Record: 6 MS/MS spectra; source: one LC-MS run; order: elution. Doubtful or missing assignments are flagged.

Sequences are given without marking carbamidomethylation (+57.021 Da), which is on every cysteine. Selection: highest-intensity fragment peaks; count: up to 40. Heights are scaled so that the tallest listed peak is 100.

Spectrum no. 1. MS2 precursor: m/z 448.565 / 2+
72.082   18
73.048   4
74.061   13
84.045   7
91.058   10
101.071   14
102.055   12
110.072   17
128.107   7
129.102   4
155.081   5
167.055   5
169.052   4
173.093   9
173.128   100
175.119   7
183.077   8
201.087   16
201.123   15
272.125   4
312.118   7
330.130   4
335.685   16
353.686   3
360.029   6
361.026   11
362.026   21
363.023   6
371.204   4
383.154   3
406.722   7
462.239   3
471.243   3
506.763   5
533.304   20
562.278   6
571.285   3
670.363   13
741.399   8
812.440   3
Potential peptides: none found
Observed mass: 895.115 Da

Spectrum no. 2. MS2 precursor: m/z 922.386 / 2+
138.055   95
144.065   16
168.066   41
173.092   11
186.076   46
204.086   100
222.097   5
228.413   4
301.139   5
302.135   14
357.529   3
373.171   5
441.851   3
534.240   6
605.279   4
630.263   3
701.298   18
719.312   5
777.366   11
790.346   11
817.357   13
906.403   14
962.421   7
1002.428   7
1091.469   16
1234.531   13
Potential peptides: unassigned
Observed mass: 1842.757 Da

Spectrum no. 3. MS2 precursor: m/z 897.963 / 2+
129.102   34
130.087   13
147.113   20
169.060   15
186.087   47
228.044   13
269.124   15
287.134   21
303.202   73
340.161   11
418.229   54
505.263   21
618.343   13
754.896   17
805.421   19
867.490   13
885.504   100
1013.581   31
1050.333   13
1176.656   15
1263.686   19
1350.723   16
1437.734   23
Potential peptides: not identified
Observed mass: 1793.911 Da

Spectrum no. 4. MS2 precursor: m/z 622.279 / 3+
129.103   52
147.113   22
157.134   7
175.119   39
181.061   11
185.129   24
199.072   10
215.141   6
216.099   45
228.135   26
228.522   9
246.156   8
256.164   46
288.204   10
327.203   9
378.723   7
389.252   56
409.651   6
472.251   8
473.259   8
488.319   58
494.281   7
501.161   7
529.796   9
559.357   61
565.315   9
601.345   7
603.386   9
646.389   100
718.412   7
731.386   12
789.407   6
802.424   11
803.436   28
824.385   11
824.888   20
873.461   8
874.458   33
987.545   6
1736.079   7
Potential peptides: unknown
Observed mass: 1863.815 Da

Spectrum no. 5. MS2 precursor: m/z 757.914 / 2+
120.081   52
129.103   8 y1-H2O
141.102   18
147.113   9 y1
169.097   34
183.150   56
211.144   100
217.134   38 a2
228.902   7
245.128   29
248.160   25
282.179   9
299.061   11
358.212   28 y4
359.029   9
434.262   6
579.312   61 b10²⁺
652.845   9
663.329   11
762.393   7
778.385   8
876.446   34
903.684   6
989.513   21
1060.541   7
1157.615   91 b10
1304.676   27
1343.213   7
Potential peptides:
* MIGM(ox)IQTRPLPGGK [45%]
Observed mass: 1513.813 Da

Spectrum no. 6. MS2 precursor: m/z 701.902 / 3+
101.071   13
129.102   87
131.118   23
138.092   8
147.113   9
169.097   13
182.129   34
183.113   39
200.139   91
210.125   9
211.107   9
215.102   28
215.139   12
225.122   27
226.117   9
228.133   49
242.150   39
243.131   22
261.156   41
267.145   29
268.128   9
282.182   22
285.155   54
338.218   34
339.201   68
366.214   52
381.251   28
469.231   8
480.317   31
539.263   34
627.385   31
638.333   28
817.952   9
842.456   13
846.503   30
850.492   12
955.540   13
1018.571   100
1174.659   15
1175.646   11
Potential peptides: not identified
Observed mass: 2102.684 Da
Several fragments fit a peptide of similar m/z: QVGVPALVVFMNK, charge 2, m/z 701.40; its peaks: y1 147.113, b2 228.133, y2 261.156, b3 285.155, y4 539.263, y5 638.333, y9 1018.571, y11 1174.659

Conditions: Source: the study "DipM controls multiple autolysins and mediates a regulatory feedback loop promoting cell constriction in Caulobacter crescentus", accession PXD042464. The sample was sourced from Caulobacter vibrioides. The study maps protein interaction partners of the cell-division regulator DipM and its autolysin targets in Caulobacter crescentus by crosslinking co-immunoprecipitation and mass spectrometry. These runs belong to the SdpA-FLAG bait experiment, in which the FLAG-tagged lytic transglycosylase SdpA is compared with an untagged SdpA control strain. Formaldehyde-crosslinked cells grown in M2G with xylose were lysed (French press, Triton X-100), anti-FLAG magnetic bead pull-down, on-bead trypsin digestion, C18 cleanup, LC-MS/MS on Q Exactive Plus. Conditions of this sample: strain: NA1000 derivative; material: cells; extract: anti-FLAG co-immunoprecipitation after formaldehyde crosslinking. Proteolysis was carried out with trypsin. Precursors were fragmented using HCD; instrument: Q Exactive Plus.